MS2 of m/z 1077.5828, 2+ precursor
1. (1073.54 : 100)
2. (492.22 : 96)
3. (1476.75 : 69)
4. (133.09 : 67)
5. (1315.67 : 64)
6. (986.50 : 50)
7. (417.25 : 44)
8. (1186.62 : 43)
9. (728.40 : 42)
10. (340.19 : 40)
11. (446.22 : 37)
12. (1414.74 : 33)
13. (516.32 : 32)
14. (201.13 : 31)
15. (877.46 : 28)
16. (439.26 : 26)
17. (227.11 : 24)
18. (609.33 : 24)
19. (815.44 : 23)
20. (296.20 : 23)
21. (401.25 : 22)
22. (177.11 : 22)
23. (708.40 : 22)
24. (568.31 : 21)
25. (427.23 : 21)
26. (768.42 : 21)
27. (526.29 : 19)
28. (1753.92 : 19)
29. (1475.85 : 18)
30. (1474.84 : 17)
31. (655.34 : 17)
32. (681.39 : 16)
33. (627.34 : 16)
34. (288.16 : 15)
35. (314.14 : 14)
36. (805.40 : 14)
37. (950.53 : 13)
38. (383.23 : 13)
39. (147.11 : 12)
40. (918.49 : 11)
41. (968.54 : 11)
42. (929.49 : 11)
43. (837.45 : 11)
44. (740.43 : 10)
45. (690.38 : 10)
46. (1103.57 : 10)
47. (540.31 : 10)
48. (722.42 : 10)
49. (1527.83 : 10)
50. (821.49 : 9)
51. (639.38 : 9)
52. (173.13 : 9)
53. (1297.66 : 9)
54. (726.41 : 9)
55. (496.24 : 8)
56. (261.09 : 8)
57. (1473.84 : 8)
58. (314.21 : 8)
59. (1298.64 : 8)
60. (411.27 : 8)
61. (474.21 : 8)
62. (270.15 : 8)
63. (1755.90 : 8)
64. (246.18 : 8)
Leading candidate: ISISPELVEISGNSPDVGNVK, 0.99
Error: +13.7 ppm
Explained intensity: 63%
Neutral mass: 2153.151 Da
Fragment annotation: 147.11 = y_1, 173.13 = a_2, 201.13 = b_2, 227.11 = int. PE, 246.18 = y_2, 270.15 = int. SIS-H2O, 288.16 = int. SIS, 296.20 = b_3-H2O, 314.14 = int. SPE, 314.21 = b_3, 340.19 = int. PEL, 383.23 = b_4-H2O, 401.25 = b_4, 417.25 = y_4, 427.23 = int. ISPE, 439.26 = int. PELV, 516.32 = y_5, 568.31 = int. PELVE, 609.33 = b_6-H2O, 627.34 = b_6, 681.39 = int. PELVEI, 722.42 = b_7-H2O, 728.40 = y_7, 740.43 = b_7, 815.44 = y_8, 821.49 = b_8-H2O, 877.46 = y_17++, 929.49 = y_9, 950.53 = b_9-H2O, 968.54 = b_9, 986.50 = y_10, 1073.54 = y_11, 1186.62 = y_12, 1297.66 = y_13-H2O, 1298.64 = y_13-NH3, 1315.67 = y_13, 1414.74 = y_14, 1527.83 = y_15, 1753.92 = y_17

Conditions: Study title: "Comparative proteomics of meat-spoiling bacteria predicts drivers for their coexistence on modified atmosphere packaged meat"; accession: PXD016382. Conditions of this sample: material: bacterial cells; medium: meat simulation medium; time: exponential growth phase. Proteolytic enzyme: trypsin. Instrument and fragmentation method: Q Exactive HF-X, HCD.